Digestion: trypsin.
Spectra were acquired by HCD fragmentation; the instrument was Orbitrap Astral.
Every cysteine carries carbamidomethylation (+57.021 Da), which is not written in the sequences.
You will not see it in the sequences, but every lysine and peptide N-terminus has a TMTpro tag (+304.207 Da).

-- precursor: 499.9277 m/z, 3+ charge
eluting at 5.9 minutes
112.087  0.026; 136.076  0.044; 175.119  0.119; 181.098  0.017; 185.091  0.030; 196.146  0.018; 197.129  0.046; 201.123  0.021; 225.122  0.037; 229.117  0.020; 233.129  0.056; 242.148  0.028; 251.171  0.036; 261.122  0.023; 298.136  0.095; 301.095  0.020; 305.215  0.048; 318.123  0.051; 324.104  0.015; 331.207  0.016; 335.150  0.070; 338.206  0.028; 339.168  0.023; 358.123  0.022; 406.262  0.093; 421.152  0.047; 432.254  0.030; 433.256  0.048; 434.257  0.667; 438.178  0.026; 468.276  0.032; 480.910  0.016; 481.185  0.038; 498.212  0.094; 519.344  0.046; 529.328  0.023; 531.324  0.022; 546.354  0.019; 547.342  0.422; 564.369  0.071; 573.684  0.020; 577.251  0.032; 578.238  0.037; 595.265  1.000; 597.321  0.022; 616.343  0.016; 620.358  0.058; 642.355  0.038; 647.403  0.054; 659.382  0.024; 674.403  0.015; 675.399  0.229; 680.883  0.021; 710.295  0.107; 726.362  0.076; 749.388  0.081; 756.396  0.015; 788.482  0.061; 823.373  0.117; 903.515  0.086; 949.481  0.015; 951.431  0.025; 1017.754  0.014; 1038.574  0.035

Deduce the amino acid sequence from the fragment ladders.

The precursor sits at m/z 499.9277 with charge 3+, so the neutral mass is 1496.761 Da.

y-ion series, C-terminus onward, starting at 19.018 (water plus a proton):
y1 175.119: +156.101 = R
y2 335.150: +160.031 = C(+57.02)
y3 498.212: +163.062 = Y
y4 595.265: +97.053 = P
y5 710.295: +115.030 = D
y6 823.373: +113.078 = L/I
y7 951.431: +128.058 = Q
Step from the last y ion to MH+: 546.34 = possibly E + L/I, after taking off the terminal +304.21

b series, read from the N-terminus, beginning at a proton (1.007):
b1 434.257: +433.250 = E with the terminal +304.21
b2 547.342: +113.085 = L/I
b3 675.399: +128.057 = Q
b4 788.482: +113.083 = L/I
b5 903.515: +115.033 = D

EIQLDPYCR is the matched peptide, and its calculated mass is 1496.762 Da. Note that the steps do not separate L from I.

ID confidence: high, 99%
Interpreted peaks: 175.119 -> y1 | 335.150 -> y2 | 498.212 -> y3 | 595.265 -> y4 | 298.136 -> y4^2+ | 710.295 -> y5 | 823.373 -> y6 | 951.431 -> y7 | 434.257 -> b1 | 547.342 -> b2 | 675.399 -> b3 | 788.482 -> b4 | 903.515 -> b5 | 318.123 -> y2-NH3 | 481.185 -> y3-NH3 | 577.251 -> y4-H2O | 578.238 -> y4-NH3 | 529.328 -> b2-H2O | 406.262 -> a1 | 519.344 -> a2 | 647.403 -> a3 | 749.388 -> precursor^2+ | 201.123 -> LD-CO internal | 229.117 -> LD internal | 233.129 -> PY-CO internal | 242.148 -> IQ internal | 261.122 -> PY internal | 421.152 -> PYC internal | 112.087 -> imm. R-NH3 | 136.076 -> imm. Y | 305.215 -> cleaved tag
Another precursor seems to contribute: YEELQVTVGR/3 at m/z 499.95, with 331.207 -> y3 | 432.254 -> y4 | 531.324 -> y5 | 597.321 -> b2 | 659.382 -> y6 | 726.362 -> b3